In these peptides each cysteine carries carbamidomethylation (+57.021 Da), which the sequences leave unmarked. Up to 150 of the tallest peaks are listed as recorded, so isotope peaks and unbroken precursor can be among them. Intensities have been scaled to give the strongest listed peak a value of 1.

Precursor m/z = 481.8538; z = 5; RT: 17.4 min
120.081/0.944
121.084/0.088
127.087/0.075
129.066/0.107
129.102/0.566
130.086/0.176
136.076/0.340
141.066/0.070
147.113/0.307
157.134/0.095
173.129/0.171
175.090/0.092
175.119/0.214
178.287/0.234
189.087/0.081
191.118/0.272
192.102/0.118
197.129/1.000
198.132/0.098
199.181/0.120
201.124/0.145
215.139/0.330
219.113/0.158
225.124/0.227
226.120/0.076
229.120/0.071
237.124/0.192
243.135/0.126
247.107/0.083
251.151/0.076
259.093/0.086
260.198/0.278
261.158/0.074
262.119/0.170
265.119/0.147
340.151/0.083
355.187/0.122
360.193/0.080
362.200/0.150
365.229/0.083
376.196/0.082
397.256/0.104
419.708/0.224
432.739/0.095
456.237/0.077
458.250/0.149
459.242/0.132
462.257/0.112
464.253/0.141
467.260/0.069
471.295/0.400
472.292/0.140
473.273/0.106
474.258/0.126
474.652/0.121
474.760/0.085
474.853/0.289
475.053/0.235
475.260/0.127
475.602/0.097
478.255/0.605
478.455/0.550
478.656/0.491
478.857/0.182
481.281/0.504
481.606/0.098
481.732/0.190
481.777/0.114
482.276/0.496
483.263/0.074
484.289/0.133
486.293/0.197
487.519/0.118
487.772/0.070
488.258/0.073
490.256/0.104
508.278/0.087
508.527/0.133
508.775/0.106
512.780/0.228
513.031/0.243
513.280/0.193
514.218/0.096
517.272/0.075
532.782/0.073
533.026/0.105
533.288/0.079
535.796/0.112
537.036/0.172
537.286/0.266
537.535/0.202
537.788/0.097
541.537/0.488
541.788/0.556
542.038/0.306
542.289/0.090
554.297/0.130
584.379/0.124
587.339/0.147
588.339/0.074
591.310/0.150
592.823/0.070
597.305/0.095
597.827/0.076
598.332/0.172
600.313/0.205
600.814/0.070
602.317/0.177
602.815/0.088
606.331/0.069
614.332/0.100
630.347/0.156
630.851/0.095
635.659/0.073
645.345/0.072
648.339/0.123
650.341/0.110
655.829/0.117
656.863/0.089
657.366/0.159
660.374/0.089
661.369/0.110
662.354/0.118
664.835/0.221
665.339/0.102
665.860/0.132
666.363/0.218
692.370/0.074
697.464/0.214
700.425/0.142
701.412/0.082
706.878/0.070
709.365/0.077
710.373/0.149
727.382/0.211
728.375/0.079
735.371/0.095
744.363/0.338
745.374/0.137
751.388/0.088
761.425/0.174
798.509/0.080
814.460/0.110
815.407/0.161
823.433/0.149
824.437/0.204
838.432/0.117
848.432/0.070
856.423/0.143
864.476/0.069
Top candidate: ELDTLRQHLDKSLEENSHLK
How sure: 90%
Other possibilities: none found
PTMs: none
Calculated monoisotopic mass: 2404.2347 Da
Precursor error: -0.8 ppm
Explained intensity: 24%
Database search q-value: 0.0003
Protein match: Centrosomal protein of 72 kDa (Cep72, Q9D3R3)
Species: Mus musculus
Precursor neutral mass: 2404.233 Da
Order not shown by the fragments: E1-L2, D3-Q7, K11-L13
Marked peaks: y1-H2O (129.102) | y1-NH3 (130.086) | y1 (147.113) | a2 (215.139) | b2-H2O (225.124) | b2 (243.135) | y2 (260.198) | b3-H2O (340.151) | y6-H2O(2+) (355.187) | y3 (397.256) | y7-H2O(2+) (419.708) | y4-NH3 (467.260) | precursor-H2O(5+) (478.255) | precursor-NH3(5+) (478.455) | precursor-NH3(5+)+i (478.656) | precursor-NH3(5+)+2i (478.857) | y4 (484.289) | b8-H2O(2+) (488.258) | y13(3+) (517.272) | y10(2+) (592.823) | y5 (598.332) | b10-H2O(2+) (602.317) | b10-H2O(2+)+i (602.815) | y11(2+) (650.341) | b11-H2O(2+) (666.363) | y12(2+) (706.878) | y6-H2O (709.365) | y6 (727.382) | y7 (856.423)

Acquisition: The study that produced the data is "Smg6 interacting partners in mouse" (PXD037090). Sampled organism(s): Mus musculus. Sample conditions: material: chromatoid body from testis; genotype: control (Smg6 floxed, Ngn3-Cre negative); extract: DDX4 immunoprecipitation (chromatoid body isolation). Cleavage enzyme: trypsin. The instrument in this experiment was LTQ Orbitrap Elite; ions were fragmented by HCD.